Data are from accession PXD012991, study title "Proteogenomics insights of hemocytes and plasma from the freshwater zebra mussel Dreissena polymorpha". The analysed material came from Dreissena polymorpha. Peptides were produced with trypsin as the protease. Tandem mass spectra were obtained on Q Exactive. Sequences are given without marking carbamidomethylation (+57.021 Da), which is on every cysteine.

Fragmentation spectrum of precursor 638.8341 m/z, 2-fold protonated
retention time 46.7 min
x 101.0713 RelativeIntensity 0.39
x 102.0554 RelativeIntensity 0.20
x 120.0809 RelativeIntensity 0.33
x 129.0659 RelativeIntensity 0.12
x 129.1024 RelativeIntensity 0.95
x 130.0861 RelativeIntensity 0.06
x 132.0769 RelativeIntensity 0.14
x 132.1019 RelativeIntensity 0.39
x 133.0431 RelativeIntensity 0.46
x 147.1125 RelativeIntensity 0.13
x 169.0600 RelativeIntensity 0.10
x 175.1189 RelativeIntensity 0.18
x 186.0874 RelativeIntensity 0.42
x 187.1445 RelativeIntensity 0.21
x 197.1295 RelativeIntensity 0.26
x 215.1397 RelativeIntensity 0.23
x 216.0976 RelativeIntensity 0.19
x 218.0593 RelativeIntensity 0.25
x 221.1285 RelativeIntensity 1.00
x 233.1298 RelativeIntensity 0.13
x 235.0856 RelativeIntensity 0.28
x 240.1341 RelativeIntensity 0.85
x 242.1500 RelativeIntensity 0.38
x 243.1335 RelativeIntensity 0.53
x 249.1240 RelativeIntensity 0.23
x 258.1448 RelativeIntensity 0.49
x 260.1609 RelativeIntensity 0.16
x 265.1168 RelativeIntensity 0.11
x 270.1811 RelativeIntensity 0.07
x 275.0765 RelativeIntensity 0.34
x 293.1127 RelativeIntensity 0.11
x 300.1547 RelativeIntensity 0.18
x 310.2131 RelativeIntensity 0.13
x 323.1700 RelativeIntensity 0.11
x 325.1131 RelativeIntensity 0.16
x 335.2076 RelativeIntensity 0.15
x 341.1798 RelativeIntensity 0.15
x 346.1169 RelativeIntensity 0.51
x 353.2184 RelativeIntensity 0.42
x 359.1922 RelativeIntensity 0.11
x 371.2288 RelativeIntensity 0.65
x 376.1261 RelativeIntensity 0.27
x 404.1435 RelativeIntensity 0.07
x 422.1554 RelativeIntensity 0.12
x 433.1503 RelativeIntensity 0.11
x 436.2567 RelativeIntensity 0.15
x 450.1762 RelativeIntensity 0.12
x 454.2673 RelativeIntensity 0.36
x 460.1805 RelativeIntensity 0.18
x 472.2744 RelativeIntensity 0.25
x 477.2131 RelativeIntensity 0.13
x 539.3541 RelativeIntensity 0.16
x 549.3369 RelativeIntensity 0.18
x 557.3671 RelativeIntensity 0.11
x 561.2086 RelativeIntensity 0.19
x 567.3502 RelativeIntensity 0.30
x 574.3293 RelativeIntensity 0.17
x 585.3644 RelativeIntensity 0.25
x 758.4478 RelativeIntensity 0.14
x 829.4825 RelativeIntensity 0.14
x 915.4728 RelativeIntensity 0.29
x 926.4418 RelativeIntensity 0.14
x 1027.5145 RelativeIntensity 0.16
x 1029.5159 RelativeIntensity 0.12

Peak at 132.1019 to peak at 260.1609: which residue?
Delta = 128.0590; match: glutamine (Q) (residue mass 128.0586).

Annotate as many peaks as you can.
240.1341	b2-H2O
371.2288	b3
243.1335	y2-NH3
346.1169	int. CGQ
258.1448	b2
133.0431	imm(C(cam))
353.2184	b3-H2O
101.0713	imm(Q)
132.1019	y1
242.1500	y2-H2O
454.2673	b4-H2O
567.3502	b5-H2O
376.1261	int. TNC
472.2744	b4
585.3644	b5
102.0554	a1
300.1547	y3-NH3
260.1609	y2
477.2131	y4
433.1503	int. TNCG
557.3671	a5

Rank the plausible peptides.
EKITITNCGQL
Estimated confidence: confident, 99%

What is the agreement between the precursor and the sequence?
Expected m/z 638.8319; deviation +3.4 ppm.

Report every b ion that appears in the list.
b2, b3, b4 and b5.

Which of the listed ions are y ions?
y1, y2 and y4.